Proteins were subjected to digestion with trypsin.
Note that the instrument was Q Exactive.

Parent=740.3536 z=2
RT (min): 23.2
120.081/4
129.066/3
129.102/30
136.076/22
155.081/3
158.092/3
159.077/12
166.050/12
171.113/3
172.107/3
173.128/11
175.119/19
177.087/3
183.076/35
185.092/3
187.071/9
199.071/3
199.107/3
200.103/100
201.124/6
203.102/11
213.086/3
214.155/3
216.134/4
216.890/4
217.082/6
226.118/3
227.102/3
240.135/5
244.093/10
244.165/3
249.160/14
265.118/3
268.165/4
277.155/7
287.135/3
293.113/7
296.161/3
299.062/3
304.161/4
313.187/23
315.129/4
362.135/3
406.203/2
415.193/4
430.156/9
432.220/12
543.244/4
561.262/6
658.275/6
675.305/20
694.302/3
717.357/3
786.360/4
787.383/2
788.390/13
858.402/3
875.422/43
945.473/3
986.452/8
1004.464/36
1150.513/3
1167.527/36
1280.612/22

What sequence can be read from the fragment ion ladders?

The precursor at m/z 740.3536 with charge 2+ has a neutral mass of 1478.693 Da.

y ladder, read from the C-terminal end, beginning with water plus a proton (19.018):
y1 175.119: +156.101 = R
y2 304.161: +129.042 = E
y3 432.220: +128.059 = Q
y4 561.262: +129.042 = E
y5 675.305: +114.043 = N
y6 788.390: +113.085 = L/I
y7 875.422: +87.032 = S
y8 1004.464: +129.042 = E
y9 1167.527: +163.063 = Y
y10 1280.612: +113.085 = L/I
Last y ion to whole peptide (MH+): 199.09 = a gap, perhaps A + Q

b series, N-terminal end first, starting from the mass of a proton (1.007):
b2 200.103: +199.096 = a gap, perhaps A + Q
b3 313.187: +113.084 = L/I

Partial sequence: (199.096 Da)LYESLNEQER. Mass does not tell L from I, so L stands for either.

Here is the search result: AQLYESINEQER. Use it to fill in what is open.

199.096 Da is AQ, whose residues add up to 199.096.
The peptide's calculated mass is 1478.700 Da.

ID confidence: 0.90
Annotated peaks: 136.076 imm. Y, 158.092 y1-17, 172.107 a2, 173.128 int SI-28, 175.119 y1, 183.076 b2-17, 199.071 int ES-18, 200.103 b2, 201.124 int SI, 217.082 int ES, 244.093 int NE, 249.160 int LY-28, 265.118 int YE-28, 277.155 int LY, 287.135 y2-17, 293.113 int YE, 296.161 b3-17, 304.161 y2, 313.187 b3, 415.193 y3-17, 432.220 y3, 561.262 y4, 658.275 y5-17, 675.305 y5, 788.390 y6, 858.402 y7-17, 875.422 y7, 986.452 y8-18, 1004.464 y8, 1167.527 y9, 1280.612 y10